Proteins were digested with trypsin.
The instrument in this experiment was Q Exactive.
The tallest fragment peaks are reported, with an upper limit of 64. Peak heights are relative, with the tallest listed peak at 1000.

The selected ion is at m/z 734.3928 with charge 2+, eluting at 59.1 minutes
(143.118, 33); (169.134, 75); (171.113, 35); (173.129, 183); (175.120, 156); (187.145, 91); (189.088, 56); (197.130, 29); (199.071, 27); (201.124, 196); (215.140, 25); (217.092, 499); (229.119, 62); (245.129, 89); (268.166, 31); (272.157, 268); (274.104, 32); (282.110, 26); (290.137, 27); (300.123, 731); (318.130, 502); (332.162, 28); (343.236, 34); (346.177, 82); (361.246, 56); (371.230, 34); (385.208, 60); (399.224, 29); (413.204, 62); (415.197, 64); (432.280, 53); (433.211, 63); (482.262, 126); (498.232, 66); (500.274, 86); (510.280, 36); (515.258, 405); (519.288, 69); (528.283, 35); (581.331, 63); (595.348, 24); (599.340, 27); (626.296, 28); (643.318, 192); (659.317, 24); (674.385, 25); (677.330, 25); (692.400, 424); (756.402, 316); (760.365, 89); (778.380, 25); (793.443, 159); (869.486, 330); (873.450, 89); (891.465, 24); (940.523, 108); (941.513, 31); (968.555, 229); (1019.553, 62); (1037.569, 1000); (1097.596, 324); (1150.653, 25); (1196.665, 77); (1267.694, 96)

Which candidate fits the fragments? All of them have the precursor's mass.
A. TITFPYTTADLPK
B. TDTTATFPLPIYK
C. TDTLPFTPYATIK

Chosen: C (TDTLPFTPYATIK). Matches among the b and y ions: 1 for A, 2 for B and 10 for C.

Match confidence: 99%
Assignments:
361.246 → y3
432.280 → y4
595.348 → y5
692.400 → y6
793.443 → y7
940.523 → y8
1037.569 → y9
519.288 → y9^2+
1150.653 → y10
318.130 → b3
343.236 → y3-18
674.385 → y6-18
1019.553 → y9-18
510.280 → y9-18^2+
199.071 → b2-18
300.123 → b3-18
413.204 → b4-18
189.088 → a2
290.137 → a3
187.145 → internal TL-28
197.130 → internal TL-18
215.140 → internal TL
245.129 → internal PF
332.162 → internal PYA
346.177 → internal PFT
433.211 → internal TPYA
677.330 → internal PFTPYA
Likely also present: SIAVEVLLQPQDR (2+, m/z 734.41): y1 175.120, b2 201.124, b4 371.230, b5 500.274, y4 515.258, b6 599.340, y5 643.318, y6 756.402, y7 869.486, y8 968.555, y9 1097.596, y10 1196.665